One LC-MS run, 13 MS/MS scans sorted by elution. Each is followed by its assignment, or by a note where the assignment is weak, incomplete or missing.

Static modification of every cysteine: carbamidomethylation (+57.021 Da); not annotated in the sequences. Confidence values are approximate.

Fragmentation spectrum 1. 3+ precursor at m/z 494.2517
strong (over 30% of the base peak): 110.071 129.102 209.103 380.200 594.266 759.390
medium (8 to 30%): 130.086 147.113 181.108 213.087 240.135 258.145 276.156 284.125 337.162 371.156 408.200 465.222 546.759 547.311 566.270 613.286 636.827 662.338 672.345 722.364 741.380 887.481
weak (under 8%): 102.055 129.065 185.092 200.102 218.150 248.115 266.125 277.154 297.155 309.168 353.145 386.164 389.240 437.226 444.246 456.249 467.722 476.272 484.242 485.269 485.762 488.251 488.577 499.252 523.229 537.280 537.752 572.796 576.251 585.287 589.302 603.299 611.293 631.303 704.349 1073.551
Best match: HAGAAGEKPDASLEK
ID confidence: 99%
Alternatives: nothing close
Assigned peaks: imm(E) at 102.055 | imm(H) at 110.071 | internal-AG at 129.065 | y1-H2O at 129.102 | y1-NH3 at 130.086 | y1 at 147.113 | a2 at 181.108 | internal-PD-CO at 185.092 | internal-AGA at 200.102 | b2 at 209.103 | internal-PD at 213.087 | b3-H2O at 248.115 | y2-H2O at 258.145 | b3 at 266.125 | y2 at 276.156 | internal-PDA at 284.125 | a4 at 309.168 | b4 at 337.162 | internal-PDAS at 371.156 | y7²⁺ at 380.200 | y3 at 389.240 | b5 at 408.200 | a6 at 437.226 | y8²⁺ at 444.246 | b6 at 465.222 | b10²⁺ at 467.722 | y4 at 476.272 | internal-PDASL at 484.242 | parent-H2O³⁺ at 488.251 | parent-NH3³⁺ at 488.577 | y10²⁺ at 537.280 | b12-H2O²⁺ at 537.752 | b12²⁺ at 546.759 | y5 at 547.311 | a7 at 566.270 | y11²⁺ at 572.796 | b7-H2O at 576.251 | b7 at 594.266 | b13²⁺ at 603.299 | internal-PDASLE at 613.286 | y13²⁺ at 636.827 | y6 at 662.338 | y14²⁺ at 672.345 | b8-H2O at 704.349 | b8 at 722.364 | y7-H2O at 741.380 | y7 at 759.390 | y8 at 887.481 | y10 at 1073.551

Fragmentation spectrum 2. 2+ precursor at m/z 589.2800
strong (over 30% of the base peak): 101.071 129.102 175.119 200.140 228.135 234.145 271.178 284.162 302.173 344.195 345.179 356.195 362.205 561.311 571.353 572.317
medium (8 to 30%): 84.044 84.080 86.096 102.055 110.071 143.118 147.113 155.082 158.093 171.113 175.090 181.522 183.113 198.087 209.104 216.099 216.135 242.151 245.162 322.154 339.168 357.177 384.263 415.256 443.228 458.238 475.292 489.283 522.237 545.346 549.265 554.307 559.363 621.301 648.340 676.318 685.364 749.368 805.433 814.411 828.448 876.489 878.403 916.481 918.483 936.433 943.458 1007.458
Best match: VAEEQVAEM(ox)R
ID confidence: 90%
Alternatives: nothing close
Assigned peaks: imm(E-H2O) at 84.044 | imm(Q) at 101.071 | imm(E) at 102.055 | a2 at 143.118 | y1-NH3 at 158.093 | b2 at 171.113 | y1 at 175.119 | y2 at 322.154 | y4-CH4SO at 458.238 | y4 at 522.237 | y5 at 621.301 | y6-CH4SO at 685.364 | y6 at 749.368 | y7-CH4SO at 814.411 | y7 at 878.403 | y8 at 1007.458

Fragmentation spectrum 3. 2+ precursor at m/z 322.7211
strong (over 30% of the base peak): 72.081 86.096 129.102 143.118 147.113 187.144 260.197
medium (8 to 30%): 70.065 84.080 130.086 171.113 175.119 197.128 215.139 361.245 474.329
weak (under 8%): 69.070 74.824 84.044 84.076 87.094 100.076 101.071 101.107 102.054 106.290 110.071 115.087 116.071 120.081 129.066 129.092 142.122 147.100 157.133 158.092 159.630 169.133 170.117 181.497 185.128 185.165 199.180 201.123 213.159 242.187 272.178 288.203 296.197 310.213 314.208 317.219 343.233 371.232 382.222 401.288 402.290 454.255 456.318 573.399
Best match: no peptide assigned

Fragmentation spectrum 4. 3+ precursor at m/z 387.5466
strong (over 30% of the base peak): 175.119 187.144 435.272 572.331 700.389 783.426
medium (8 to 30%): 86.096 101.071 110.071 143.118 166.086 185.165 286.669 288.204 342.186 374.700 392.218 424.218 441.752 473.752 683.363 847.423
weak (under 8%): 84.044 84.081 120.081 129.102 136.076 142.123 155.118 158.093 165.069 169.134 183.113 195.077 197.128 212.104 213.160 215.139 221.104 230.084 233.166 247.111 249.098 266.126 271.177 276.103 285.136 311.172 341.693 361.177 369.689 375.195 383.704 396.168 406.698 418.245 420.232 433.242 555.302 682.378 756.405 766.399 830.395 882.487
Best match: TLVM(ox)QHFLR
ID confidence: 99%
Alternatives: nothing close
Assigned peaks: imm(Q-NH3) at 84.044 | imm(L/I) at 86.096 | imm(Q) at 101.071 | imm(H) at 110.071 | imm(F) at 120.081 | y1-NH3 at 158.093 | y1 at 175.119 | internal-LV-CO at 185.165 | a2 at 187.144 | b2-H2O at 197.128 | internal-LV at 213.160 | b2 at 215.139 | internal-VM(ox) at 247.111 | internal-QH at 266.126 | y2-NH3 at 271.177 | internal-M(ox)Q at 276.103 | internal-HF at 285.136 | y4²⁺ at 286.669 | y2 at 288.204 | y5-NH3²⁺ at 342.186 | y6-CH4SO²⁺ at 392.218 | y3-NH3 at 418.245 | y6²⁺ at 424.218 | y3 at 435.272 | y7-CH4SO²⁺ at 441.752 | y7²⁺ at 473.752 | y4-NH3 at 555.302 | y4 at 572.331 | y5-NH3 at 683.363 | y5 at 700.389 | y6-CH4SO at 783.426 | y6-NH3 at 830.395 | y6 at 847.423

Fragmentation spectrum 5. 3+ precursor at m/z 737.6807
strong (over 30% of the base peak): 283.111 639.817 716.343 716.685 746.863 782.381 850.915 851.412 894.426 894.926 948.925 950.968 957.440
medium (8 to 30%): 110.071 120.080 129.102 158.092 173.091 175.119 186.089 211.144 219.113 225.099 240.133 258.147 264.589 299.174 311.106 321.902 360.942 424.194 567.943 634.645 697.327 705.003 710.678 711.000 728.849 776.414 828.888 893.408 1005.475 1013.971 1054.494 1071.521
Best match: M(ox)YLSHAVDGSANAAEEAFRR
ID confidence: 90%
Alternatives: nothing close
Assigned peaks: imm(H) at 110.071 | imm(F) at 120.080 | y1-NH3 at 158.092 | y1 at 175.119 | a2 at 283.111 | b2 at 311.106 | b3 at 424.194 | y12²⁺ at 639.817 | y13²⁺ at 697.327 | y14²⁺ at 746.863 | y15²⁺ at 782.381 | y16²⁺ at 850.915 | y16²⁺+i at 851.412 | y17²⁺ at 894.426 | y17²⁺+i at 894.926 | y18²⁺ at 950.968

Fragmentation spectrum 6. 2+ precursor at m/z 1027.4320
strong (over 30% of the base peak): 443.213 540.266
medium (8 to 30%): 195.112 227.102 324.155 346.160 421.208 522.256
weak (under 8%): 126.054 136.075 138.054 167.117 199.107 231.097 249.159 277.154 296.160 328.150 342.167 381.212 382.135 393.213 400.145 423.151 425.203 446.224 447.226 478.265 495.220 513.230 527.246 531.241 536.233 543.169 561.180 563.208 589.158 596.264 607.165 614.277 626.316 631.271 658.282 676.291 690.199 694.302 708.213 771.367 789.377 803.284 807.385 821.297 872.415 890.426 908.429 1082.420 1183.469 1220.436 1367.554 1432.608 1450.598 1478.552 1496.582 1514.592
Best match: LYSGDGTLTGGDDDM(ox)PPPET
ID confidence: 99%
Alternatives: nothing close
Assigned peaks: imm(Y) at 136.075 | internal-PP-CO at 167.117 | internal-PP at 195.112 | internal-PE-CO at 199.107 | internal-PE at 227.102 | y2-H2O at 231.097 | a2 at 249.159 | b2 at 277.154 | internal-PPE at 324.155 | y3-H2O at 328.150 | y3 at 346.160 | a4 at 393.213 | b4 at 421.208 | internal-YSGD at 423.151 | y4-H2O at 425.203 | y4 at 443.213 | y5-H2O at 522.256 | b5 at 536.233 | y5 at 540.266 | b7-H2O at 676.291 | b7 at 694.302 | b8-H2O at 789.377 | b8 at 807.385 | b9-H2O at 890.426 | b9 at 908.429 | y11-CH4SO at 1082.420 | y12-CH4SO at 1183.469 | b14 at 1367.554 | b15-CH4SO at 1450.598 | b15-H2O at 1496.582 | b15 at 1514.592

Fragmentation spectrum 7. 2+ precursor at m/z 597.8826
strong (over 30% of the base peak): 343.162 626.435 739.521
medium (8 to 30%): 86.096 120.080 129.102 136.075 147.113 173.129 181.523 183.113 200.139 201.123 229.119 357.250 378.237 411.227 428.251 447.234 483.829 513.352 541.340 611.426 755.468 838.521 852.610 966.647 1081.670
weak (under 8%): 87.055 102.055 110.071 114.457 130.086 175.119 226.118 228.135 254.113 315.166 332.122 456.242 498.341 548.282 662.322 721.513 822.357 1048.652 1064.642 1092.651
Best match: LDNILLRPLK
ID confidence: 99%
Alternatives: nothing close
Assigned peaks: imm(L/I) at 86.096 | imm(N) at 87.055 | y1-H2O at 129.102 | y1-NH3 at 130.086 | y1 at 147.113 | internal-NI-CO at 200.139 | a2 at 201.123 | internal-NI at 228.135 | b2 at 229.119 | a3 at 315.166 | b3 at 343.162 | y3 at 357.250 | a4 at 428.251 | b4 at 456.242 | y8²⁺ at 483.829 | y4 at 513.352 | y9²⁺ at 541.340 | y5 at 626.435 | y6 at 739.521 | b7 at 838.521 | y7 at 852.610 | y8 at 966.647 | b9 at 1048.652 | y9-NH3 at 1064.642 | y9 at 1081.670

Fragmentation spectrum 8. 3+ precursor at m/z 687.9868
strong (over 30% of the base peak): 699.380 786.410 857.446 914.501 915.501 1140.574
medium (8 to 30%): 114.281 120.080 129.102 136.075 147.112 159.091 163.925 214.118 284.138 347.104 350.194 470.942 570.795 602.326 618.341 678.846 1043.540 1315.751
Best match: VNASAMSCTPWASPAVQER
ID confidence: 90%
Alternatives: nothing close
Assigned peaks: imm(W) at 159.091 | b2 at 214.118 | internal-PW at 284.138 | y6²⁺ at 350.194 | y10²⁺ at 570.795 | y5 at 602.326 | y6 at 699.380 | y7 at 786.410 | y8 at 857.446 | y9 at 1043.540 | y10 at 1140.574

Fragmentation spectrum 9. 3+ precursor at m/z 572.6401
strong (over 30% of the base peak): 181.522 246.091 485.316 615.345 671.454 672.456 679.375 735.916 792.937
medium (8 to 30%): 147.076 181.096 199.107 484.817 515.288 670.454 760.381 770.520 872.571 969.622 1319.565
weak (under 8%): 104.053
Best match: MNIQSLLRPQVCTR
ID confidence: 90%
Alternatives: nothing close
Assigned peaks: imm(M) at 104.053 | b2 at 246.091 | y8²⁺ at 515.288 | y10²⁺ at 615.345 | y11²⁺ at 679.375 | y12²⁺ at 735.916 | y6 at 760.381 | y13²⁺ at 792.937

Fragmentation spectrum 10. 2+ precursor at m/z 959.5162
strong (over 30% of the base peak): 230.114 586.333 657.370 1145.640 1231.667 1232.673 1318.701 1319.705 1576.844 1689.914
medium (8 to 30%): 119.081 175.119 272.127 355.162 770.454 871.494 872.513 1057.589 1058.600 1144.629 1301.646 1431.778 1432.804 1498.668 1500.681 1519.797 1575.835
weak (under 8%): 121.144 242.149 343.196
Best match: TQLGSLSSSVSTLAPGASVR
ID confidence: 99%
Alternatives: nothing close
Assigned peaks: y1 at 175.119 | b2 at 230.114 | internal-QL at 242.149 | b3 at 343.196 | y6 at 586.333 | y7 at 657.370 | y8 at 770.454 | y9 at 871.494 | y11 at 1057.589 | y12 at 1144.629 | y13 at 1231.667 | y13+i at 1232.673 | y14 at 1318.701 | y15 at 1431.778 | y17 at 1575.835

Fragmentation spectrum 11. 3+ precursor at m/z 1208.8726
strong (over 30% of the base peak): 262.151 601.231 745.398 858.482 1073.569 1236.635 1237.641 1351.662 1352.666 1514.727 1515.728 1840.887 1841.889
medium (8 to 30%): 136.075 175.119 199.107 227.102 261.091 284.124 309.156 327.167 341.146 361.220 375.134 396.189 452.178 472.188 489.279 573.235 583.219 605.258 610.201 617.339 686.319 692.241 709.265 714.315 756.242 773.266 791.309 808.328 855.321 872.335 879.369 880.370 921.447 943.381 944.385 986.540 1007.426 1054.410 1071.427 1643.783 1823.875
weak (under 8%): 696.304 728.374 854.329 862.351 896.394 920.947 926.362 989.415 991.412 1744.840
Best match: M(ox)GSM(ox)GNYVAQPEGGMEIPTQYDYSQLQQQVSR
ID confidence: 99%
Alternatives: nothing close
Assigned peaks: imm(Y) at 136.075 | y1 at 175.119 | internal-PT at 199.107 | internal-PE at 227.102 | internal-ME at 261.091 | y2 at 262.151 | internal-PEG at 284.124 | internal-PTQ-H2O at 309.156 | internal-PTQ at 327.167 | internal-PEGG at 341.146 | y3 at 361.220 | b4-CH4SO at 375.134 | internal-PEGGM at 472.188 | y4 at 489.279 | internal-PEGGME at 601.231 | internal-PTQYD at 605.258 | b6 at 610.201 | y5 at 617.339 | b7-CH4SO at 709.265 | y6-NH3 at 728.374 | y6 at 745.398 | b7-NH3 at 756.242 | b7 at 773.266 | b8-CH4SO at 808.328 | y7 at 858.482 | b8 at 872.335 | b9-CH4SO at 879.369 | b9-CH4SO+i at 880.370 | y15²⁺ at 920.947 | y15²⁺+i at 921.447 | y8 at 986.540 | b10-CH4SO at 1007.426 | b10-NH3 at 1054.410 | b10 at 1071.427 | y9 at 1073.569 | y10 at 1236.635 | y10+i at 1237.641 | y11 at 1351.662 | y11+i at 1352.666 | y12 at 1514.727 | y12+i at 1515.728 | y15-NH3 at 1823.875 | y15 at 1840.887 | y15+i at 1841.889

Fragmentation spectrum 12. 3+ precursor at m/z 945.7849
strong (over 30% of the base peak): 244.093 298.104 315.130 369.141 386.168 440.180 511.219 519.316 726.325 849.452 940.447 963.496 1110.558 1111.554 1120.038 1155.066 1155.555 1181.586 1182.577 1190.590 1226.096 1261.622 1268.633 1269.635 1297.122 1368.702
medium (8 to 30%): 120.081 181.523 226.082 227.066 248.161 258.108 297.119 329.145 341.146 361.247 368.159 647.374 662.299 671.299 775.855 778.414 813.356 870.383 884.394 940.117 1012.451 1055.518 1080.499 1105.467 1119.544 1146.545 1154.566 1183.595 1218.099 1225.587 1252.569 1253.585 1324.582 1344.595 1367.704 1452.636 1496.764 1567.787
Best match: QDAAAAAEAADHFAQVSAFNAMQSALTK
ID confidence: 99%
Alternatives: nothing close
Assigned peaks: imm(F) at 120.081 | b2-H2O at 226.082 | b2-NH3 at 227.066 | b2 at 244.093 | y2 at 248.161 | internal-DAA at 258.108 | b3-H2O at 297.119 | b3-NH3 at 298.104 | b3 at 315.130 | internal-DAAA at 329.145 | y3 at 361.247 | b4-H2O at 368.159 | b4-NH3 at 369.141 | b4 at 386.168 | b5-NH3 at 440.180 | b6-NH3 at 511.219 | y5 at 519.316 | y6 at 647.374 | b16-NH3²⁺ at 775.855 | y7 at 778.414 | y8 at 849.452 | parent-NH3³⁺ at 940.117 | parent-NH3³⁺+i at 940.447 | y9 at 963.496 | b12-NH3 at 1105.467 | y10 at 1110.558 | y10+i at 1111.554 | y22²⁺ at 1154.566 | y22²⁺+i at 1155.066 | y24²⁺ at 1225.587 | y12 at 1268.633 | y12+i at 1269.635 | y13 at 1367.704

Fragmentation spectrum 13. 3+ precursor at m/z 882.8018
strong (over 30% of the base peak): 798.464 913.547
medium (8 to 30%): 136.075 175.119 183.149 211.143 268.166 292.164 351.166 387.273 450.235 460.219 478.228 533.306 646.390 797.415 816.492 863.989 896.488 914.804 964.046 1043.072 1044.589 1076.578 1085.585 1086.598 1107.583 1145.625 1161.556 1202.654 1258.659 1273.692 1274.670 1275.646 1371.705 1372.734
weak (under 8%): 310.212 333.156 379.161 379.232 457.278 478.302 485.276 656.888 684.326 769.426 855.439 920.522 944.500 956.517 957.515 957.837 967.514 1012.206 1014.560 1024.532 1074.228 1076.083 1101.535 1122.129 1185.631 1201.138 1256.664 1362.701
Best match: GTGYVPGSASLGGGIVAGTMPGLLTGSLR
ID confidence: 90%
Alternatives: nothing close
Assigned peaks: imm(Y) at 136.075 | y1 at 175.119 | internal-PGL at 268.166 | a4 at 351.166 | b4 at 379.161 | a5 at 450.235 | y9²⁺ at 457.278 | b5-H2O at 460.219 | b5 at 478.228 | y5 at 533.306 | y6 at 646.390 | y8 at 816.492 | y9 at 913.547 | y10 at 1044.589 | y24-H2O²⁺ at 1076.083 | y24-NH3²⁺ at 1076.578 | y11 at 1145.625 | b14 at 1161.556 | y12-NH3 at 1185.631 | y12 at 1202.654 | y13-NH3 at 1256.664 | y13 at 1273.692

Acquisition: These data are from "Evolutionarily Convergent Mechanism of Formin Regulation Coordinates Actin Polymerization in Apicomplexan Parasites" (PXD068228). Material from Toxoplasma gondii ME49 was analysed. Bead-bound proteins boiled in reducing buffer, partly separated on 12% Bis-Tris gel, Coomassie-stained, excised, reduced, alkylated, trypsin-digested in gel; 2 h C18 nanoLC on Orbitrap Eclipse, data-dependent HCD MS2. Sample conditions: strain: ME49; extract: in-gel tryptic digest. Proteins were proteolysed with trypsin. Spectra were acquired on Orbitrap Eclipse.